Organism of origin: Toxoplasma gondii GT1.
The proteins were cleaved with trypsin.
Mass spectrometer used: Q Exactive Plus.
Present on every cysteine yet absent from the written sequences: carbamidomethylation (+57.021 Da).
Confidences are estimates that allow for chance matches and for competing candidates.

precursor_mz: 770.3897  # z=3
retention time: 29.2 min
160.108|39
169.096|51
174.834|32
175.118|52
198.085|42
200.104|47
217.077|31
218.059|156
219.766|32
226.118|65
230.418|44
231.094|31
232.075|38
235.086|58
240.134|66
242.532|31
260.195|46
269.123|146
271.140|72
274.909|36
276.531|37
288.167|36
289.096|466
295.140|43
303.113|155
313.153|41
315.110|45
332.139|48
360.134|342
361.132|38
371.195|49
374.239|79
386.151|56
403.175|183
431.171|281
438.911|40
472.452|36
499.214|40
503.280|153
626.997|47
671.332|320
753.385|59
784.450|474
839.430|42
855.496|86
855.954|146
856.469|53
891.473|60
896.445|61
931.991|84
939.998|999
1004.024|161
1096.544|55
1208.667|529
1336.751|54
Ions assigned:
mz,ion
260.195,y2 +IK
374.239,y3 +N
503.280,y4 +E
784.450,y7 +PAI
855.496,y8 +A
1208.667,y12
1336.751,y13 +K
855.954,y17++
891.473,y18++ +A
939.998,y19++ +P
1004.024,y21++ +GA
303.113,b3 +AAC
360.134,b4 +G
431.171,b5 +A
332.139,a4
403.175,a5
169.096,int. AP
200.104,int. QA
218.059,int. CG
226.118,int. GAP
232.075,int. AC
240.134,int. APA
289.096,int. ACG
313.153,int. PAGS
386.151,int. CGAP
Peptide call: AACGAPAGSTEKPAGQAPAIENIK (prob. 99%)
Chemical formula: C97H161N29O34S
Calculated mass: 2308.1481 Da
Precursor error: -0.4 ppm
Taxon: Toxoplasma gondii
Stretches of unproven order: A1-C3, G8-E11, P13-Q16, P18-I20, I23-K24